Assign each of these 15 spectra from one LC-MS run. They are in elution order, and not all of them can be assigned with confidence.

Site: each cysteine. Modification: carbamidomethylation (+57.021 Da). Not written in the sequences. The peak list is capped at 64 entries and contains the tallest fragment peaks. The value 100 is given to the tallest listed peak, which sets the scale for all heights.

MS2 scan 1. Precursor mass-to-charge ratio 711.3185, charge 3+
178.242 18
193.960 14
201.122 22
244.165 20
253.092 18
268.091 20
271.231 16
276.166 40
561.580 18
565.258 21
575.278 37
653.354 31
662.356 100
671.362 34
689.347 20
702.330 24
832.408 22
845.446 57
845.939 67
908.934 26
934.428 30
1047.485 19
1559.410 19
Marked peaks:
mz,ion
276.17,y2 +TR
575.28,y5 +SPD
832.41,y8 +GSL
201.12,b2 +LS
Rank 1: LSQSVHHGASS[Phospho]EGSLSPDTR
Certainty: long shot, 25%
Other possibilities: LSQSVHHGAS[Phospho]SEGSLSPDTR (long shot, 15%); LSQS[Phospho]VHHGASSEGSLSPDTR (long shot, 15%)

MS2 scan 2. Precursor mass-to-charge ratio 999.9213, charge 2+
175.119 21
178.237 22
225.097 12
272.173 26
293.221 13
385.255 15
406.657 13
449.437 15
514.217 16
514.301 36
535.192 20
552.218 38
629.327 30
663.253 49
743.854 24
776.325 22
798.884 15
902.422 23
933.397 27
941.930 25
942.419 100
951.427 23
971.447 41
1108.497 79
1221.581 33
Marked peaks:
mz,ion
175.12,y1 +R
272.17,y2 +P
385.26,y3 +I
514.30,y4 +E
629.33,y5 +D
902.42,y8 +ASD
552.22,b6
971.45,y9-H3PO4
1108.50,y10-H3PO4
1221.58,y11-H3PO4
743.85,y13-H3PO4++
225.10,b3-H2O
535.19,b6-NH3
663.25,b7-NH3
Rank 1: QGGGDHQIHS[Phospho]ASDDEIPR
Certainty: very likely, 90%
Other possibilities: QGGGDHQIHSAS[Phospho]DDEIPR (long shot, 10%)
Formula: C77H120N27O34P
Monoisotopic mass: 1997.8229 Da
Order taken from the database: Q1-H6, Q7-S10, A11-D13

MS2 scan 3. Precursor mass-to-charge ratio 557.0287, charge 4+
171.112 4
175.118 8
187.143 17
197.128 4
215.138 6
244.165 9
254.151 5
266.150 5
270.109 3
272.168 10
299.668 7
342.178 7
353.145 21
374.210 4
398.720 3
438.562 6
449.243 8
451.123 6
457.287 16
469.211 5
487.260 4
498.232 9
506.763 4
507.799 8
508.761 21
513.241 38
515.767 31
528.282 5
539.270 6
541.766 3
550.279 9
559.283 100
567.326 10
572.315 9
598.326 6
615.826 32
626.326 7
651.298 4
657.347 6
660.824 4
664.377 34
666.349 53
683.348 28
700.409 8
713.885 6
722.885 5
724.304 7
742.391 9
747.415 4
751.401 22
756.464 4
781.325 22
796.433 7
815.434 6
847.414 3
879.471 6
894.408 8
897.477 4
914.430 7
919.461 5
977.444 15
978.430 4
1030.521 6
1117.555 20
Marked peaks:
mz,ion
175.12,y1 +R
272.17,y2 +P
457.29,y4 +GK
572.32,y5 +D
700.41,y6 +K
815.43,y7 +D
487.26,y9++ +GT
1030.52,y10 +G
515.77,y10++
1117.56,y11 +S
559.28,y11++
615.83,y12++ +I
666.35,y13++ +T
722.89,y14++ +L
751.40,y15++ +G
724.30,b6
781.33,b7 +G
894.41,b8 +L
498.23,b9++ +T
506.76,y10-H2O++
550.28,y11-H2O++
657.35,y13-H2O++
713.89,y14-H2O++
742.39,y15-H2O++
513.24,b5-H3PO4
626.33,b6-H3PO4
683.35,b7-H3PO4
342.18,b7-H3PO4++
796.43,b8-H3PO4
398.72,b8-H3PO4++
897.48,b9-H3PO4
977.44,b9-H2O
978.43,b9-NH3
449.24,b9-H3PO4++
171.11,LG internal
187.14,TL-CO internal
197.13,TL-H2O internal
215.14,TL internal
Rank 1: REGS[Phospho]TLGLTISGGTDKDGKPR
Certainty: likely, 80%
Other possibilities: REGST[Phospho]LGLTISGGTDKDGKPR (long shot, 15%)

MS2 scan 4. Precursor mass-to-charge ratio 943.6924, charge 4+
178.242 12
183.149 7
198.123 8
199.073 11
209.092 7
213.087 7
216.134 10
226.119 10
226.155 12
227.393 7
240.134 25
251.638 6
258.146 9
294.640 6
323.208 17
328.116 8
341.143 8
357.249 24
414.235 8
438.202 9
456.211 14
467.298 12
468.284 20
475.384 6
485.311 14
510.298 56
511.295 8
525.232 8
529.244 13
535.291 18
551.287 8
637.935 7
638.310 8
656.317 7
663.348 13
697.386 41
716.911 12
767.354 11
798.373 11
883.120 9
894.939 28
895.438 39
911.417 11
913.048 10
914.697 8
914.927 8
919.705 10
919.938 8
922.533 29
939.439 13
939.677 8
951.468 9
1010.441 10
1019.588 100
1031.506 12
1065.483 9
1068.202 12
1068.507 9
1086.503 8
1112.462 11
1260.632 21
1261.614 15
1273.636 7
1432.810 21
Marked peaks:
mz,ion
357.25,y3 +PLK
485.31,y4 +Q
697.39,y6 +PD
922.53,y8 +PK
1019.59,y9 +P
510.30,y9++
1432.81,y13
716.91,y13++
467.30,y4-H2O
468.28,y4-NH3
199.07,b2-H3PO4
328.12,b3-H3PO4
456.21,b4-H3PO4
939.44,p-NH3++++
198.12,QP-CO internal
213.09,PD internal
216.13,KS internal
226.12,QP internal
226.16,KP internal
240.13,EK-H2O internal
258.15,EK internal
323.21,KPP internal
341.14,PDQ internal
414.24,PTSK internal
663.35,PPKPDQ internal
Rank 1: ES[Phospho]EKSLENETLNKEEDCHSPTSKPPKPDQPLK
Certainty: toss-up, 40%
Other possibilities: ESEKSLENETLNKEEDCHS[Phospho]PTSKPPKPDQPLK (long shot, 25%); ESEKS[Phospho]LENETLNKEEDCHSPTSKPPKPDQPLK (long shot, 15%); ESEKSLENET[Phospho]LNKEEDCHSPTSKPPKPDQPLK (long shot, 10%)

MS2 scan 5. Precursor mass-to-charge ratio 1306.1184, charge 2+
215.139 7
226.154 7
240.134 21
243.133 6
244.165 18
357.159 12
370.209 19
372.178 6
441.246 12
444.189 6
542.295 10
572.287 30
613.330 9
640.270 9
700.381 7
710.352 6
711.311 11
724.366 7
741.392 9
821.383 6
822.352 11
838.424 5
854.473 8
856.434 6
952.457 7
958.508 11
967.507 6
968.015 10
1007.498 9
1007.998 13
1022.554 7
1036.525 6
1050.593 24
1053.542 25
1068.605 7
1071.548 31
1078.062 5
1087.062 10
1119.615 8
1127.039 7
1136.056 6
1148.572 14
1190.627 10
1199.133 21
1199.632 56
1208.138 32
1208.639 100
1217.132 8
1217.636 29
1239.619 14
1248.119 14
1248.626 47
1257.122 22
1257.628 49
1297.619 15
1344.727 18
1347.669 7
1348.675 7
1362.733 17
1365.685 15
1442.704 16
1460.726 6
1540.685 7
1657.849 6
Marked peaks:
mz,ion
244.17,y2 +PK
640.27,y6
711.31,y7 +A
952.46,y9 +IQ
1148.57,y11 +PV
1540.69,y14 +PQS[Phospho]
243.13,b2 +EL
372.18,b3 +E
856.43,b7
1071.55,b9 +SK
226.15,y2-H2O
370.21,y4-H3PO4
441.25,y5-H3PO4
542.30,y6-H3PO4
613.33,y7-H3PO4
741.39,y8-H3PO4
822.35,y8-NH3
854.47,y9-H3PO4
1050.59,y11-H3PO4
1442.70,y14-H3PO4
1657.85,y16-H3PO4
1007.50,y19-H3PO4++
1136.06,y21-H3PO4++
710.35,b6-H2O
838.42,b7-H2O
1053.54,b9-H2O
1365.69,b12-H3PO4
821.38,b14-H2O++
215.14,a2
1257.12,p-H3PO4++
1297.62,p-NH3++
357.16,PMQ internal
444.19,PMQS internal
572.29,PMQSK internal
1008.00,y19-H3PO4++ isotope
1257.63,p-H3PO4++ isotope
Rank 1: ELEKPMQSKPQS[Phospho]PVIQATAGS[Phospho]PK
Certainty: very likely, 90%
Other possibilities: ELEKPMQS[Phospho]KPQSPVIQATAGS[Phospho]PK (long shot, 5%)
Formula: C106H181N29O41P2S
Monoisotopic mass: 2610.2166 Da
Order taken from the database: E1-L2, K4-Q7, S8-K9, P10-S12, P13-V14, I15-Q16, T18-S21, P22-K23

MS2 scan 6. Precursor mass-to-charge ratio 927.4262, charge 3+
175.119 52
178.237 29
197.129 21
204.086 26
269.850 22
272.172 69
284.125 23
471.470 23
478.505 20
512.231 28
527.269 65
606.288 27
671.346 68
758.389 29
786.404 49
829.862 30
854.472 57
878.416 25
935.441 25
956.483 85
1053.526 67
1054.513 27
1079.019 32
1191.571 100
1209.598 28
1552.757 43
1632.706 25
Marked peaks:
mz,ion
175.12,y1 +R
272.17,y2 +P
671.35,y6
758.39,y7 +S
956.48,y9 +PT
1053.53,y10 +P
527.27,y10++
786.40,b7
1209.60,y12-H3PO4
Rank 1: KQAEDTISNASSQLSS[Phospho]PPTSPQSSPR
Certainty: toss-up, 55%
Other possibilities: KQAEDTISNASSQLS[Phospho]SPPTSPQSSPR (long shot, 25%)

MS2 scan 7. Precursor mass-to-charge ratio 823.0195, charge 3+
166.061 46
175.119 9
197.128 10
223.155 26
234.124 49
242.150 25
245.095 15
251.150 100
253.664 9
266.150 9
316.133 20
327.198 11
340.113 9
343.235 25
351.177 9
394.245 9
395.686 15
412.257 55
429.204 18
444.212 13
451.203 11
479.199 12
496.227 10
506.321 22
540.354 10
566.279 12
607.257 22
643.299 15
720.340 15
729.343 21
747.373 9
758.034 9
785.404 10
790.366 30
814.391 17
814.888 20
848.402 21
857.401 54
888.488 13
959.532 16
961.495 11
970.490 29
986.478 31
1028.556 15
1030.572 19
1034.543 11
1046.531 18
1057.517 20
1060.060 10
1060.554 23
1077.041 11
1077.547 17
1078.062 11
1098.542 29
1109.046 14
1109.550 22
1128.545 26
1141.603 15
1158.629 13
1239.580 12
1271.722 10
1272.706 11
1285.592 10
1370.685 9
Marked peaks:
mz,ion
175.12,y1 +R
643.30,b5
790.37,b6 +F
395.69,b6++
444.21,b7++ +P
986.48,b8 +V
Rank 1: RGHYEFPVVDDLS[Phospho]S[Phospho]GDTKER
Certainty: toss-up, 55%
Other possibilities: RGHYEFPVVDDLSS[Phospho]GDT[Phospho]KER (long shot, 20%); RGHYEFPVVDDLS[Phospho]SGDT[Phospho]KER (long shot, 10%)

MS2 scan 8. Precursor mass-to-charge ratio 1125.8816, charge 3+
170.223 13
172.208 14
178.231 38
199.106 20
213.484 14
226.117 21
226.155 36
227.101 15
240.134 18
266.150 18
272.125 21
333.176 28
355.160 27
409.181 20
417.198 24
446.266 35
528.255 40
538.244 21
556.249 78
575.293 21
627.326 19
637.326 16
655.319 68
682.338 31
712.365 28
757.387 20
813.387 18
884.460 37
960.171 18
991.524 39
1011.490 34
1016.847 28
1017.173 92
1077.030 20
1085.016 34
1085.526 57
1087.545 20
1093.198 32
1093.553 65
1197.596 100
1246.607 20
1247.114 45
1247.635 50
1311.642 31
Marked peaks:
mz,ion
333.18,y3 +GEK
446.27,y4 +I
575.29,y5 +E
712.37,y6 +H
1246.61,y20++
884.46,b8
991.52,y9-H3PO4
1085.02,y18-H3PO4++
1197.60,y20-H3PO4++
1247.11,y21-H3PO4++
199.11,b4-NH3++
272.13,PSS internal
409.18,PSSH internal
556.25,PSSHF internal
655.32,PSSHFV internal
1085.53,y18-H3PO4++ isotope
Rank 1: TKPSSHFVPKPIEVCMYREPS[Phospho]LHEIGEK
Certainty: very likely, 90%
Other possibilities: none
Formula: C147H232N39O46PS2
Monoisotopic mass: 3374.6193 Da
Order taken from the database: T1-V8, P9-L22, G26-K28

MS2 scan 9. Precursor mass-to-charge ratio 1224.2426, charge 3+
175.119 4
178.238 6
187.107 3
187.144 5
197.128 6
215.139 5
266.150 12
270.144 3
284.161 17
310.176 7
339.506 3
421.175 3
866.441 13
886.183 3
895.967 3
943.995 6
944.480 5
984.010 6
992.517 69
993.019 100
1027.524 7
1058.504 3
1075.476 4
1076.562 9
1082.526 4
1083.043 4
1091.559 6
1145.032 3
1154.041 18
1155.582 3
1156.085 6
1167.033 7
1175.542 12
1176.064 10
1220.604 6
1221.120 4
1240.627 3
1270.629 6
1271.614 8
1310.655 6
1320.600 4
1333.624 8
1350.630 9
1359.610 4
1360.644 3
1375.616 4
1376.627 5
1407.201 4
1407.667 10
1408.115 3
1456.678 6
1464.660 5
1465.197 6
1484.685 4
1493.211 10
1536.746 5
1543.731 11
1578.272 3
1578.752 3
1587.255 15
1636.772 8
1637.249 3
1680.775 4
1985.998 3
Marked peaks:
mz,ion
175.12,y1 +R
866.44,y7
1076.56,y9 +PI
1310.66,y11 +AY
1536.75,y13 +PE
944.00,y16++ +PPR
992.52,y17++ +P
215.14,b2 +IT
984.01,y17-NH3++
1155.58,y20-H3PO4++
1270.63,y22-H3PO4++
1350.63,y23-H3PO4++
1407.20,y24-H3PO4++
197.13,b2-H2O
284.16,b3-H2O
1375.62,b13-NH3
1493.21,b27-H2O++
187.14,a2
993.02,y17++ isotope
1156.09,y20-H3PO4++ isotope
1376.63,b13-NH3 isotope
Rank 1: ITSVSTGNLCTEEQS[Phospho]PPPRPEAYPIPTQTYTR
Certainty: very likely, 90%
Other possibilities: none
Formula: C155H245N42O57PS
Monoisotopic mass: 3669.7022 Da
Order taken from the database: I1-T2, S3-S15, P17-R19, P20-E21, A22-Y23, P24-I25, P26-T31

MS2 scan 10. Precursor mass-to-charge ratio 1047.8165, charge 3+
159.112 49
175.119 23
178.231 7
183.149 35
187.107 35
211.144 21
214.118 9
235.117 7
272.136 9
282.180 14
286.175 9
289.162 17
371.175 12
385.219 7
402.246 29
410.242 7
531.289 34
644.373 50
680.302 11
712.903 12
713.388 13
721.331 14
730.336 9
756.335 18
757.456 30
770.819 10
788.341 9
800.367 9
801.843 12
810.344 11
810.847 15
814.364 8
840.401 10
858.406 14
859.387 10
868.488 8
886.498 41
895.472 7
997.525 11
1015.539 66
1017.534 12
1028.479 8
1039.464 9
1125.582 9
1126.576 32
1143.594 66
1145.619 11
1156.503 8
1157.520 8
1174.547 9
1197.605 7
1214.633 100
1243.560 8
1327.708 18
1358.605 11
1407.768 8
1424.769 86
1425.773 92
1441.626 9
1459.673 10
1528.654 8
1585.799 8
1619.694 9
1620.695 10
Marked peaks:
mz,ion
175.12,y1 +R
289.16,y2 +N
402.25,y3 +I
531.29,y4 +E
644.37,y5 +L
757.46,y6 +I
886.50,y7 +E
1015.54,y8 +E
1143.59,y9 +Q
1214.63,y10 +A
1327.71,y11 +L
1424.77,y12 +P
187.11,b2 +SV
286.18,b3 +V
272.14,y2-NH3
385.22,y3-NH3
868.49,y7-H2O
997.53,y8-H2O
1125.58,y9-H2O
1126.58,y9-NH3
1197.61,y10-NH3
840.40,b8-H3PO4
1028.48,b10-H3PO4
1358.61,b13-H3PO4
730.34,b14-H3PO4++
1619.69,b15-H3PO4
810.34,b15-H3PO4++
159.11,a2
183.15,PL-CO internal
211.14,PL internal
214.12,VN internal
235.12,PH internal
282.18,PLA internal
371.18,CPL internal
410.24,PLAQ internal
810.85,b15-H3PO4++ isotope
1425.77,y12 isotope
1620.70,b15-H3PO4 isotope
Rank 1: SVVNS[Phospho]PHHSTQSDTCPLAQEEILEINR
Certainty: long shot, 35%
Other possibilities: SVVNSPHHSTQS[Phospho]DTCPLAQEEILEINR (long shot, 35%); SVVNSPHHS[Phospho]TQSDTCPLAQEEILEINR (long shot, 15%); SVVNSPHHSTQSDT[Phospho]CPLAQEEILEINR (long shot, 10%)

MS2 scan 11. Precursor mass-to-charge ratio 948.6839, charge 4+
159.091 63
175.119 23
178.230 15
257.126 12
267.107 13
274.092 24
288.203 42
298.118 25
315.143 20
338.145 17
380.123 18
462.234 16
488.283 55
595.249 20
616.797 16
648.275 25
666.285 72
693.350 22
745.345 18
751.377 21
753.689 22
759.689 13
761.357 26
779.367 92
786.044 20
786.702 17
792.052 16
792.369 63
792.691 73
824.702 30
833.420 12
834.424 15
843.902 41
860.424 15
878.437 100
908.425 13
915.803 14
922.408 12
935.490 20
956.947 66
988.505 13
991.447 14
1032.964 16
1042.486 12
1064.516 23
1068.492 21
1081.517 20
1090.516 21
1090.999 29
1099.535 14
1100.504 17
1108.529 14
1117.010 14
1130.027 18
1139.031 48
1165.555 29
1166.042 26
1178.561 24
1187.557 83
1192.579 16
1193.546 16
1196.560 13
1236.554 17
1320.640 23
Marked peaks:
mz,ion
175.12,y1 +R
288.20,y2 +L
488.28,y4 +AE
988.51,y8
616.80,y10++ +ED
843.90,y14++
908.43,y15++ +E
956.95,y16++ +P
1236.55,y21++
824.70,y21+++
267.11,b2 +EH
338.15,b3 +A
595.25,b5 +QE
666.29,b6 +A
779.37,b7 +I
878.44,b8 +V
1064.52,b9 +W
1192.58,b10 +Q
1320.64,b11 +Q
991.45,y17-H3PO4++
1090.52,y19-H3PO4++
1139.03,y20-H3PO4++
1187.56,y21-H3PO4++
648.28,b6-H2O
761.36,b7-H2O
860.42,b8-H2O
751.38,a7
257.13,QQ internal
315.14,WQ internal
159.09,immonium W
Rank 1: EHAQEAIVWQQPPPTS[Phospho]PEPLEDEDRQTDAELR
Certainty: very likely, 95%
Other possibilities: none
Formula: C159H244N45O61P
Monoisotopic mass: 3790.7112 Da
Order taken from the database: E1-H2, Q4-E5, P12-S16, P19-D22, E23-D24, R25-D28, A29-E30

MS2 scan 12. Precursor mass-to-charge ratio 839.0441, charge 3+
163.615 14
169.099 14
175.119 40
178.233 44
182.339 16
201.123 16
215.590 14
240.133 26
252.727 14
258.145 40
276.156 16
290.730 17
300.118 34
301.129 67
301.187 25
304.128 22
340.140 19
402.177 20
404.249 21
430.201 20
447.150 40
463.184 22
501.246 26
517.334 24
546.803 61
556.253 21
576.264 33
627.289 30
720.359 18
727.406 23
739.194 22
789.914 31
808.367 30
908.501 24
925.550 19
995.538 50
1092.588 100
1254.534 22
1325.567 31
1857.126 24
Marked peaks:
mz,ion
276.16,y2 +EK
404.25,y3 +K
517.33,y4 +I
908.50,y7 +DYI
995.54,y8 +S
1092.59,y9 +P
546.80,y9++
301.13,b2 +HY
402.18,b3 +T
501.25,b4 +V
808.37,b7 +GSY
258.15,y2-H2O
627.29,b6-H2O
169.10,AP internal
201.12,TV internal
300.12,PSD internal
463.18,PSDY internal
576.26,PSDYI internal
Rank 1: HYTVGSYDS[Phospho]FDAPSDYIIKEK
Certainty: likely, 75%
Other possibilities: HYTVGS[Phospho]YDSFDAPSDYIIKEK (long shot, 20%)

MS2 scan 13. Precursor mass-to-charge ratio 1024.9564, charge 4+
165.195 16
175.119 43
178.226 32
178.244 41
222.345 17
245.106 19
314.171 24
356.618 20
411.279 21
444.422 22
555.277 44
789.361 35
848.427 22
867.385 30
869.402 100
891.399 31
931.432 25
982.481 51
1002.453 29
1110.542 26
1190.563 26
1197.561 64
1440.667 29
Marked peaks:
mz,ion
175.12,y1 +R
555.28,y4 +GWH
869.40,y7 +GQE
982.48,y8 +L
1110.54,y9 +Q
1197.56,y10 +S
1002.45,b9
1440.67,b13
789.36,b14++ +H
Rank 1: SASQDRLEDVTTHHPWPCS[Phospho]TSQDALSQLGQEGWHR
Certainty: long shot, 35%
Other possibilities: SASQDRLEDVTTHHPWPCSTS[Phospho]QDALSQLGQEGWHR (long shot, 35%); SASQDRLEDVTTHHPWPCST[Phospho]SQDALSQLGQEGWHR (long shot, 15%)

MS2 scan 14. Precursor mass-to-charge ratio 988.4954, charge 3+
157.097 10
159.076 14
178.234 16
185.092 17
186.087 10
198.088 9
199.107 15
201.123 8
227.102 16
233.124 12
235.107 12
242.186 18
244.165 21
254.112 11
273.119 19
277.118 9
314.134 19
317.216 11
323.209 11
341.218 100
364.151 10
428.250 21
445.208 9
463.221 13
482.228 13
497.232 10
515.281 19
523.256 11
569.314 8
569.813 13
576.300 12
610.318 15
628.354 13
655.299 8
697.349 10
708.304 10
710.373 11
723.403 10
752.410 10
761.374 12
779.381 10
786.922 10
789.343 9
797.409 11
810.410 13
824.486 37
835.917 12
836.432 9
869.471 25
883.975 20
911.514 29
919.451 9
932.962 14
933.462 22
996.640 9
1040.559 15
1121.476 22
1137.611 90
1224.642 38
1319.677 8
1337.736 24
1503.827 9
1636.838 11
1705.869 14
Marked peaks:
mz,ion
244.17,y2 +PK
341.22,y3 +P
428.25,y4 +S
515.28,y5 +S
824.49,y8 +PVL
911.51,y9 +S
1040.56,y10 +E
1137.61,y11 +P
569.31,y11++
1224.64,y12 +S
1337.74,y13 +L
1636.84,y16 +PSD
159.08,b2 +AS
919.45,b9
323.21,y3-H2O
810.41,y16-NH3++
1705.87,y17-H3PO4
198.09,b3-H2O
789.34,b8-NH3
157.10,PS-CO internal
185.09,PS internal
186.09,GQ internal
199.11,PE-CO internal
201.12,LS internal
227.10,PE internal
235.11,SF internal
242.19,LK internal
273.12,SGQ internal
277.12,FE internal
314.13,SPE internal
364.15,SFE internal
463.22,SFEV internal
Rank 1: ASGQSFEVILKS[Phospho]PSDLSPESPVLSSPPK
Certainty: very likely, 95%
Other possibilities: none
Formula: C128H208N31O47P
Monoisotopic mass: 2962.4577 Da
Order taken from the database: A1-S2, G3-I9, L10-S12, P13-D15, P21-L23, P27-K28

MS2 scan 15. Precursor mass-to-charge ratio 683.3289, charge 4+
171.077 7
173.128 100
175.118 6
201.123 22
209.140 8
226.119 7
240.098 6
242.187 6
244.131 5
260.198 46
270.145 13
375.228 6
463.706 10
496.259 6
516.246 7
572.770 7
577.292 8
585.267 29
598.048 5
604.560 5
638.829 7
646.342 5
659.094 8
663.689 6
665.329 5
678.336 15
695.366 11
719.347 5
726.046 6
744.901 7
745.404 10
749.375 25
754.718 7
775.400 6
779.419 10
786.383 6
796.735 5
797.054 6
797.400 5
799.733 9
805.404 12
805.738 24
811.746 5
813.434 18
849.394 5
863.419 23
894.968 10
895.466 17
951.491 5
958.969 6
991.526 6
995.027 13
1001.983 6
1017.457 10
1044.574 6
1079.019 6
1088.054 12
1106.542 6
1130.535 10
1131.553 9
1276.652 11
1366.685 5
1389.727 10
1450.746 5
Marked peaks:
mz,ion
260.20,y2 +IK
375.23,y3 +D
577.29,y5 +SD
678.34,y6 +T
749.38,y7 +A
863.42,y8 +N
991.53,y9 +K
496.26,y9++
1106.54,y10 +D
1276.65,y12 +GL
638.83,y12++
1389.73,y13 +L
695.37,y13++
744.90,y14++ +V
813.43,y15++ +H
894.97,y16++ +Y
951.49,y17++ +L
995.03,y18++ +S
663.69,y18+++
1088.05,y20++ +GE
1131.55,y21++ +S
754.72,y21+++
201.12,b2 +SL
242.19,y2-H2O
270.15,b3-H3PO4
572.77,b11-H3PO4++
173.13,a2
244.13,DK internal
745.40,y14++ isotope
895.47,y16++ isotope
Rank 1: SLS[Phospho]TSGESLYHVLGLDKNATSDDIK
Certainty: toss-up, 60%
Other possibilities: SLSTS[Phospho]GESLYHVLGLDKNATSDDIK (long shot, 25%); SLST[Phospho]SGESLYHVLGLDKNATSDDIK (long shot, 10%)

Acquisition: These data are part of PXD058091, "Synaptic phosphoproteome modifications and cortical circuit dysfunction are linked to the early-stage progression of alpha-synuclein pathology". Sample organism: Mus musculus. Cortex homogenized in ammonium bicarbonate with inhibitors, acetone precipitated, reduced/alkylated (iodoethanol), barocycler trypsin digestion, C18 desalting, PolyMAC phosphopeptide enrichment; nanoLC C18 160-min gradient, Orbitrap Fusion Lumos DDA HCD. Recorded for this sample: strain: C57; material: sensorimotor cortex homogenate; treatment: alpha-synuclein preformed fibrils; time: 3 months post-injection; extract: phosphopeptide enrichment (PolyMAC). Digestion: trypsin. The instrument in this experiment was Orbitrap Fusion Lumos; ions were fragmented by HCD.